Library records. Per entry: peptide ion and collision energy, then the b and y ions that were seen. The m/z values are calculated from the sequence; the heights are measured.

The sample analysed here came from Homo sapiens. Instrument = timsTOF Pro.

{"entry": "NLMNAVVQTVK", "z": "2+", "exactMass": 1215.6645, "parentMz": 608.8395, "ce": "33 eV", "peak_list": {"228.134": [15, "b2"], "347.229": [42, "y3"], "359.175": [31, "b3"], "473.218": [27, "b4"], "475.287": [17, "y4"], "544.255": [21, "b5"], "574.356": [79, "y5"], "643.323": [13, "b6"], "673.424": [100, "y6"], "744.461": [98, "y7"], "858.504": [52, "y8"], "989.545": [15, "y9"]}}

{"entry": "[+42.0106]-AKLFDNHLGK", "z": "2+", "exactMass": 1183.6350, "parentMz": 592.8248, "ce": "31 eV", "peak_list": {"242.150": [31, "b2"], "355.234": [8, "b3"], "617.329": [11, "b5"], "830.416": [100, "y7"], "943.500": [72, "y8"], "1071.595": [7, "y9"]}}

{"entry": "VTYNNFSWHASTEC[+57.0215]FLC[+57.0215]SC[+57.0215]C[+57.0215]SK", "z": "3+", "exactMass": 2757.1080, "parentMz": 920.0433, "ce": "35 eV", "peak_list": {"401.138": [87, "y6^2+"], "478.230": [21, "b4"], "554.206": [42, "y4"], "592.273": [49, "b5"], "611.230": [100, "y9^2+"], "641.238": [67, "y5"], "675.751": [54, "y10^2+"], "726.275": [82, "y11^2+"], "739.341": [50, "b6"], "769.339": [69, "b13^2+"], "801.269": [42, "y6"], "849.354": [56, "b14^2+"], "914.353": [41, "y7"], "922.888": [51, "b15^2+"], "979.431": [82, "b16^2+"], "1059.446": [41, "b17^2+"], "1061.421": [58, "y8"], "1083.929": [63, "y17^2+"], "1140.950": [85, "y18^2+"], "1149.511": [18, "b9"], "1197.972": [45, "y19^2+"], "1221.452": [49, "y9"], "1307.580": [41, "b11"], "1537.671": [33, "b13"]}}

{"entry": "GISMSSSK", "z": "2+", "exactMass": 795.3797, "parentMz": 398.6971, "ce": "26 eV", "peak_list": {"234.145": [35, "y2"], "258.145": [25, "b3"], "321.177": [39, "y3"], "408.209": [25, "y4"], "539.249": [15, "y5"], "626.281": [100, "y6"]}}

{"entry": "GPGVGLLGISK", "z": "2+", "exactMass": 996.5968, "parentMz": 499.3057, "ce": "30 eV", "peak_list": {"234.145": [51, "y2"], "404.250": [30, "y4"], "481.277": [28, "b6"], "517.334": [69, "y5"], "594.361": [33, "b7"], "630.419": [4, "y6"], "651.382": [12, "b8"], "687.440": [24, "y7"], "786.508": [81, "y8"], "843.530": [100, "y9"]}}

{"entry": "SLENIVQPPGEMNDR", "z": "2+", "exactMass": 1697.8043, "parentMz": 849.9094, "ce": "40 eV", "peak_list": {"444.209": [72, "b4"], "535.229": [58, "y4"], "557.293": [100, "b5"], "721.293": [79, "y6"], "784.420": [93, "b7"], "818.346": [75, "y7"], "915.399": [85, "y8"], "978.525": [9, "b9"], "1043.458": [64, "y9"], "1142.526": [47, "y10"], "1369.653": [38, "y12"]}}